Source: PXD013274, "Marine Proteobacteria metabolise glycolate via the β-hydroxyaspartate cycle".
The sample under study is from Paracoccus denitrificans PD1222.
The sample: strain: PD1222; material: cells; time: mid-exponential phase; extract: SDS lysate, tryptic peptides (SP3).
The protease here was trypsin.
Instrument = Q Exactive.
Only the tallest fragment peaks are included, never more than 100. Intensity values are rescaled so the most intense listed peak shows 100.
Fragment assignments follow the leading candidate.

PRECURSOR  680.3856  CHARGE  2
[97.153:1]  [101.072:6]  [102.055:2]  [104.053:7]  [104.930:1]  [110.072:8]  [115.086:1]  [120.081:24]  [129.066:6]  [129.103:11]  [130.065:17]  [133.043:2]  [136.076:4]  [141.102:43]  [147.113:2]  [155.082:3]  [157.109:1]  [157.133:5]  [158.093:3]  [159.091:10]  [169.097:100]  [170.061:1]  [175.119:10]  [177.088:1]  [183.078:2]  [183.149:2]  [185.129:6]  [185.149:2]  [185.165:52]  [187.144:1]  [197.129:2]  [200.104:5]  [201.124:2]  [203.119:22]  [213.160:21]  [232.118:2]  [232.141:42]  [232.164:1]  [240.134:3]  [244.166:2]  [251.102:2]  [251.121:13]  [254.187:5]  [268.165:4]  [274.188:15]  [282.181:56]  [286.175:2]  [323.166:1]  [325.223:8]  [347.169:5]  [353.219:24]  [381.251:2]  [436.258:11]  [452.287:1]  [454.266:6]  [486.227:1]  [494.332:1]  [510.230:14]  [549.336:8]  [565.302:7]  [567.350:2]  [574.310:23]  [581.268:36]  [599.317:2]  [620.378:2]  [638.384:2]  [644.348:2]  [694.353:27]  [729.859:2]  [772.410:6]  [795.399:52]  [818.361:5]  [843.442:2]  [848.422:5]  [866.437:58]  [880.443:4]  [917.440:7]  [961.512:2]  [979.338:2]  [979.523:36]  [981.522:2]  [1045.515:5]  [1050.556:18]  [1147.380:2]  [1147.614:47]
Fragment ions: 175.12 is y1, 232.14 is y2, 347.17 is y3, 510.23 is y4, 581.27 is y5, 694.35 is y6, 795.40 is y7, 866.44 is y8, 979.52 is y9, 1050.56 is y10, 1147.61 is y11, 574.31 is y11^2, 213.16 is b2, 381.25 is b4, 494.33 is b5, 157.11 is y1-18, 158.09 is y1-17, 848.42 is y8-18, 961.51 is y9-18, 565.30 is y11-18^2, 185.17 is a2, 141.10 is internal PA-28, 157.13 is internal AL-28, 169.10 is internal PA, 185.13 is internal AL, 197.13 is internal VP, 268.17 is internal VPA, 282.18 is internal PAL, 286.18 is internal LAT, 353.22 is internal PALA, 454.27 is internal PALAT, 567.35 is internal PALATL, 136.08 is imm Y
Peptide candidates:
1. IVPALATLAYDGR, probability 99%
PTMs: none | Chemical formula: C62H102N16O18 | Calculated monoisotopic mass: 1358.7558 Da | Precursor mass error: +0.6 ppm | Intensity explained: 74% | Bond coverage: 11 of 12 | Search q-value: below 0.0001 | Organism: Paracoccus denitrificans | Residues the ladder does not order: I1-V2